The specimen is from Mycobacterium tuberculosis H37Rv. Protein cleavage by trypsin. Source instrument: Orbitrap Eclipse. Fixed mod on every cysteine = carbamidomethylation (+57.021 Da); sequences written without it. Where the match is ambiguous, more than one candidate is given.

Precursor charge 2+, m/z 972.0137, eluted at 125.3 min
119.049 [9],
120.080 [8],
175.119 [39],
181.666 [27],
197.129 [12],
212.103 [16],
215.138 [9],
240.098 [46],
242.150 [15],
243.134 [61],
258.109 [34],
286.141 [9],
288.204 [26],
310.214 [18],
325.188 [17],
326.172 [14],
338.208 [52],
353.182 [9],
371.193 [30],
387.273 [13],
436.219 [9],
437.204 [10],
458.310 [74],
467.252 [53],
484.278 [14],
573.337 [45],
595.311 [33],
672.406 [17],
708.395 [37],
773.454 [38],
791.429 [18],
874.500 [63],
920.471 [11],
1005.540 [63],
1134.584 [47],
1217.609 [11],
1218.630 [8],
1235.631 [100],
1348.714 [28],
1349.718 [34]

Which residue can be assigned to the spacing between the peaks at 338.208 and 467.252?
Observed 129.044, residue mass 129.043, matched to glutamate (E).

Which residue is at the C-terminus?
R (arginine).

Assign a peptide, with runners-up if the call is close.
(pyro)-QLLEQLTEMTTVDAVIR
Estimated confidence: 99%
Next best: nothing close

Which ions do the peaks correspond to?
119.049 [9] unknown,
120.080 [8] unknown,
175.119 [39] y1+,
181.666 [27] unknown,
197.129 [12] a2+,
212.103 [16] unknown,
215.138 [9] LT internal,
240.098 [46] EQ-H2O internal,
242.150 [15] QL internal,
243.134 [61] LE internal,
258.109 [34] EQ internal,
286.141 [9] VDA internal,
288.204 [26] y2+,
310.214 [18] a3+,
325.188 [17] unknown,
326.172 [14] unknown,
338.208 [52] b3+,
353.182 [9] LEQ-H2O internal,
371.193 [30] LEQ internal,
387.273 [13] y3+,
436.219 [9] unknown,
437.204 [10] unknown,
458.310 [74] y4+,
467.252 [53] b4+,
484.278 [14] LLEQ internal,
573.337 [45] y5+,
595.311 [33] b5+,
672.406 [17] y6+,
708.395 [37] b6+,
773.454 [38] y7+,
791.429 [18] b7-H2O+,
874.500 [63] y8+,
920.471 [11] b8-H2O+,
1005.540 [63] y9+,
1134.584 [47] y10+,
1217.609 [11] unknown,
1218.630 [8] unknown,
1235.631 [100] y11+,
1348.714 [28] y12+,
1349.718 [34] y12+ M+1